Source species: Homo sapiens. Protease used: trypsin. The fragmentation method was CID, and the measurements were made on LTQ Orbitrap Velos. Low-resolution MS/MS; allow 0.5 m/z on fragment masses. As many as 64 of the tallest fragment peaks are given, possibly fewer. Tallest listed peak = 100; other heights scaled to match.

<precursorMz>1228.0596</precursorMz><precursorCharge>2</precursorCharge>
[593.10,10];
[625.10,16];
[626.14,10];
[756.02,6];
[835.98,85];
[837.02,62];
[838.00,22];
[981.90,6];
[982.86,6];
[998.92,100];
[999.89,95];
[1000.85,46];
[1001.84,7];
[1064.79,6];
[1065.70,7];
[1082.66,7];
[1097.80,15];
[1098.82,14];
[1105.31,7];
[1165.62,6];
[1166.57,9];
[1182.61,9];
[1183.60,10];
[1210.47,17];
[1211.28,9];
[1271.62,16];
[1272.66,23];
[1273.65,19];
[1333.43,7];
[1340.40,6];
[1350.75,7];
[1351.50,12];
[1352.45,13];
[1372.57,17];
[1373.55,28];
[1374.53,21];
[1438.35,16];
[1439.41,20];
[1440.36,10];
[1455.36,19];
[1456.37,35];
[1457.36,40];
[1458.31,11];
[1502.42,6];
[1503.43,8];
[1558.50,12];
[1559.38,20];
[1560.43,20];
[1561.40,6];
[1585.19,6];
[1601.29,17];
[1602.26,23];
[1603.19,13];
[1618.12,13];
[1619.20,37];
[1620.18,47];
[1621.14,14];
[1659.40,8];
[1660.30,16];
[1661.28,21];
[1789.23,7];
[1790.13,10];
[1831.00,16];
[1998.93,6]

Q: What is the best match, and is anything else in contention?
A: VFC(pam)NMETGETC(pam)VYPNPANVPK
Probability correct: 0.99
Competing matches: n/a

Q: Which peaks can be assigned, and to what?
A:
625.10	y6
835.98	y8
1272.66	y11
1373.55	y12
1502.42	y13
1559.38	y14
1105.31	y19(2+)
1456.37	b12
1619.20	b13
1340.40	b11-NH3
1438.35	b12-H2O
1439.41	b12-NH3
1273.65	y11+i
1374.53	y12+i
1440.36	b12-NH3+i
1457.36	b12+i
1560.43	y14+i

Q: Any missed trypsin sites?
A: Count: 0.

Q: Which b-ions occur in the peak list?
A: b12 and b13.